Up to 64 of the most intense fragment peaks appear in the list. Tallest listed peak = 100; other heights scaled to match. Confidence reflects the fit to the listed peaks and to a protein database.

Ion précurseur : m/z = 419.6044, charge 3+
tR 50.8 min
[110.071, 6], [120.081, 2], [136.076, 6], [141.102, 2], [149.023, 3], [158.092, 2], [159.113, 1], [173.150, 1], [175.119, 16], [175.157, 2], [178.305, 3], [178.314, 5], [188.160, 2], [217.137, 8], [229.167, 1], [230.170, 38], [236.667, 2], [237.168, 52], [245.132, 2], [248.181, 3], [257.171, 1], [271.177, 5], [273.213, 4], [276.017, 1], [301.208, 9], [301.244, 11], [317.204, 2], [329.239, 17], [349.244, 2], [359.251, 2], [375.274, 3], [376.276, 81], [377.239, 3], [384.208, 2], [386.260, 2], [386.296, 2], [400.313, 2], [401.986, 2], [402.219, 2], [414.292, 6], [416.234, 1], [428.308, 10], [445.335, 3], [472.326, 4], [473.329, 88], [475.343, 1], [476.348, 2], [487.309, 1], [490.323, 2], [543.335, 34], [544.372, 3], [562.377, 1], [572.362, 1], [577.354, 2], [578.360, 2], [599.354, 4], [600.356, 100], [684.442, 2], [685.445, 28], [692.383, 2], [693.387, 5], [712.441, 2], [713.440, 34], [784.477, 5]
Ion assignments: y1 = 376.276 | y2 = 473.329 | y2^2+ = 237.168 | y3 = 544.372 | b1 = 329.239 | b2 = 428.308 | b3 = 543.335 | b4 = 600.356 | b5 = 713.440 | b6 = 784.477 | y1-NH3 = 359.251 | a1 = 301.244 | a2 = 400.313 | a4 = 572.362 | a5 = 685.445 | cleaved tag = 230.170
Candidate sequences:
  (tmt)-VVDGLAPK(tmt) [99%]
Molecular formula: C52[13C]8H103N11[15N]2O15 | Theoretical neutral mass: 1255.7906 Da | Backbone bonds with an ion: 7 of 7 | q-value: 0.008 | Order not shown by the fragments: none

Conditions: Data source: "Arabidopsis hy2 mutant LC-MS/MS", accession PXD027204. Taxonomy: Arabidopsis thaliana. The sample: strain: Col-4; material: seedlings; genotype: wild type; medium: half-strength Murashige and Skoog, 1% sucrose, agar; fraction: 5. Digestion was done with trypsin. MS2 spectra: HCD, acquired on Orbitrap Fusion Lumos.